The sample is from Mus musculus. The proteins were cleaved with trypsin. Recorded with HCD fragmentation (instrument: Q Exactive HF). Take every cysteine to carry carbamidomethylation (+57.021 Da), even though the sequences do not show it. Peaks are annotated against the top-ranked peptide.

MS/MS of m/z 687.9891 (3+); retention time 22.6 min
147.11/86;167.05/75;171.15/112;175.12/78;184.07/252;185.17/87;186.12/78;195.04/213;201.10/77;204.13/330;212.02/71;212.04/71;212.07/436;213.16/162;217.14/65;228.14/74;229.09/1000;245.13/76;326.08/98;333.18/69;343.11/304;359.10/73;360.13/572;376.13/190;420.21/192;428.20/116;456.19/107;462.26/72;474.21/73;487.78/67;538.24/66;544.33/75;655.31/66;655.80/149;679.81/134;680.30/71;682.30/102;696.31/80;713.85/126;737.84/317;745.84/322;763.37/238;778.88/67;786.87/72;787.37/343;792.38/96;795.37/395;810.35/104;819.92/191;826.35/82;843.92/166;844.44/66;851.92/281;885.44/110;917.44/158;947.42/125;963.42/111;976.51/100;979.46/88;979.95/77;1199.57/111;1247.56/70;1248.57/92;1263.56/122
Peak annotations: 147.11 y1; 204.13 y2; 333.18 y3; 420.21 y4; 826.35 y7; 963.42 y8; 1263.56 y11; 696.31 y12²⁺; 745.84 y13²⁺; 795.37 y14²⁺; 851.92 y15²⁺; 917.44 y16²⁺; 229.09 b2; 360.13 b3; 186.12 y2-H2O; 763.37 y14-CH4SO²⁺; 786.87 y14-NH3²⁺; 819.92 y15-CH4SO²⁺; 885.44 y16-CH4SO²⁺; 212.07 b2-NH3; 343.11 b3-NH3; 456.19 b4-NH3; 201.10 a2; 185.17 int. IV-CO; 213.16 int. IV; 217.14 int. MI-CO; 228.14 int. VQ; 245.13 int. MI
Best hit: NNMIVVQGDKHQM[+15.9949]MSEGK
Reliability: 50%
Competing matches: NNMIVVQGDKHQMM[+15.9949]SEGK, 45%
The site of the modification is ambiguous.
Source protein: Titin (Ttn, A2ASS6) | Protein positions: 14736-14753 | Organism: Mus musculus